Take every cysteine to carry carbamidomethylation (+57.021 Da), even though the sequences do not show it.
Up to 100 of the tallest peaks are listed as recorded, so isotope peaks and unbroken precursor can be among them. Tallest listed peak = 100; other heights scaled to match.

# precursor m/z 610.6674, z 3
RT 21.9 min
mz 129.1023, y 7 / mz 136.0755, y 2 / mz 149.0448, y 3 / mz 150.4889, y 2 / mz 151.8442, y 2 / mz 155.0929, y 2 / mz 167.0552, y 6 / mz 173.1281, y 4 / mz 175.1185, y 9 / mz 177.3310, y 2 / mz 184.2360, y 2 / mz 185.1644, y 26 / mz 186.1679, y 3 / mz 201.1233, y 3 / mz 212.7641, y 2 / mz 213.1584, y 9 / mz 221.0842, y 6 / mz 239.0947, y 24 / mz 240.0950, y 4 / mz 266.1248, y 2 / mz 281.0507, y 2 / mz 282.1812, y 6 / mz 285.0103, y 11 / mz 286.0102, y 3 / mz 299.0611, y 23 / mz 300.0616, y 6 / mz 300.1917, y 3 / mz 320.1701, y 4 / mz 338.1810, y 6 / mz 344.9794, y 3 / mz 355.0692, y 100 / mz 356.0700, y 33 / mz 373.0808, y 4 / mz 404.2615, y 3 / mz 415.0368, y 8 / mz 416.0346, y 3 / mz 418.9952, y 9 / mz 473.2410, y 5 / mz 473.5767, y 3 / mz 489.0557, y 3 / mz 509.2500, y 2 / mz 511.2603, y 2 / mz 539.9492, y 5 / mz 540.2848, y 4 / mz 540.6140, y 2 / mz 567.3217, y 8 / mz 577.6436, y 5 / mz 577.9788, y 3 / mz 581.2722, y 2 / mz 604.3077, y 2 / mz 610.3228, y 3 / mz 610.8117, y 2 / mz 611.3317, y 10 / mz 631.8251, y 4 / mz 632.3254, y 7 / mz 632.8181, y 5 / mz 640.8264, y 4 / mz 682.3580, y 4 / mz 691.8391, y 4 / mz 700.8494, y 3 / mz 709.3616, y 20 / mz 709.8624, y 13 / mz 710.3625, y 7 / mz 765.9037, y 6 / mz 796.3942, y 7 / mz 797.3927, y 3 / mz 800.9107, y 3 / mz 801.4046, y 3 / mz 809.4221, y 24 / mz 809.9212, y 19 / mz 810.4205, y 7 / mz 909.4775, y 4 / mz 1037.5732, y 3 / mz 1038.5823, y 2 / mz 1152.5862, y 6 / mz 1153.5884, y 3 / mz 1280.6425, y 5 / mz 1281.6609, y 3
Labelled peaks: y1 +R at 175.1185 | y3 +TK at 404.2615 | y4 +Y at 567.3217 | y6 +ND at 796.3942 | y7 +L at 909.4775 | y8 +K at 1037.5732 | y10++ +QD at 640.8264 | y11++ +H at 709.3616 | y12++ +I at 765.9037 | y13++ +S at 809.4221 | y13+++ at 539.9492 | y14+++ +I at 577.6436 | b2 +VI at 213.1584 | b3 +S at 300.1917 | y10-H2O++ at 631.8251 | y10-NH3++ at 632.3254 | y11-NH3++ at 700.8494 | y13-NH3++ at 800.9107 | b3-H2O at 282.1812 | a2 at 185.1644 | internal SIH-H2O at 320.1701 | internal SIH at 338.1810 | immonium Y at 136.0755 | a2 isotope at 186.1679 | y13+++ isotope at 540.2848 | y13+++ 2nd isotope at 540.6140 | y14+++ isotope at 577.9788 | y11++ isotope at 709.8624 | y11++ 2nd isotope at 710.3625 | y6 isotope at 797.3927 | y13++ isotope at 809.9212 | y13++ 2nd isotope at 810.4205 | y8 isotope at 1038.5823
Putative peptide: VISIHQDKLNDYTKR
Match confidence: 0.99
Not ruled out: none
Calculated mass: 1828.9795 Da | Bonds covered: 11 of 14 | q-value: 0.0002 | Residues whose order the peaks leave open: Q6-D7, N10-D11, T13-K14

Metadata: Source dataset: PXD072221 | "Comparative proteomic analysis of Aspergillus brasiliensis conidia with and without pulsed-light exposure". The material is from Aspergillus brasiliensis CBS 101740. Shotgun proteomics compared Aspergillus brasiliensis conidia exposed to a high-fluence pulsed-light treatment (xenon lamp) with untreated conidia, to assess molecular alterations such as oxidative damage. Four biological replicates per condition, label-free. For digestion, trypsin was used. Instrument: Q Exactive HF.